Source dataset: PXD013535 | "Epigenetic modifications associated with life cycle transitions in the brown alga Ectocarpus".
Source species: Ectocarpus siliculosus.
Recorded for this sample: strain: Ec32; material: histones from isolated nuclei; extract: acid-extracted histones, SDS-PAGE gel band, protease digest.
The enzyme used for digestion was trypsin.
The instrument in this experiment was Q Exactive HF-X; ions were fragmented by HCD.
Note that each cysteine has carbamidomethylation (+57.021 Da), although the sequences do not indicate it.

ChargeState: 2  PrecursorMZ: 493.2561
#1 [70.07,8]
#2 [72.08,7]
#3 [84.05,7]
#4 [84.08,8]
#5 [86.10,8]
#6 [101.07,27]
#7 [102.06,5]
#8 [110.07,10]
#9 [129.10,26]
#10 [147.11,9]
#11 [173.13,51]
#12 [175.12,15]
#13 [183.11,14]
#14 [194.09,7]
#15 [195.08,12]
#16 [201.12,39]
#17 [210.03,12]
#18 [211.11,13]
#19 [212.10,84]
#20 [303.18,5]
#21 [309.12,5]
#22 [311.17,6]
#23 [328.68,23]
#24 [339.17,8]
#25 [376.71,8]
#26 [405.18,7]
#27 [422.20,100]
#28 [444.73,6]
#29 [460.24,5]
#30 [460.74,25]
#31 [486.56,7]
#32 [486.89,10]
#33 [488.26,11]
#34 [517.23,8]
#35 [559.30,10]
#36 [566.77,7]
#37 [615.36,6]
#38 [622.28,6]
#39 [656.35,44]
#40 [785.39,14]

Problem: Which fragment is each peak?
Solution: a(2) at 173.13; y(8) at 656.35; b(2) at 201.12; y(8) 2+ at 328.68; y(1) at 175.12; y(9) at 785.39; b(2)-H2O at 183.11; y(6) at 488.26; y(7) at 559.30; P immonium at 70.07; V immonium at 72.08; E-H2O immonium at 84.05; y(3) at 303.18; E immonium at 102.06

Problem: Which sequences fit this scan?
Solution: TVEPAGGAGAR, probability 99%

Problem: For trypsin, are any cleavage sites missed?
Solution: It has none.

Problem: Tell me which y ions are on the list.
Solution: y1, y3, y6, y7, y8 and y9.

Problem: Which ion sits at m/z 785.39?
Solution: The ion at m/z 785.39 is y(9), corresponding to the last 9 residues (EPAGGAGAR), charge 1+.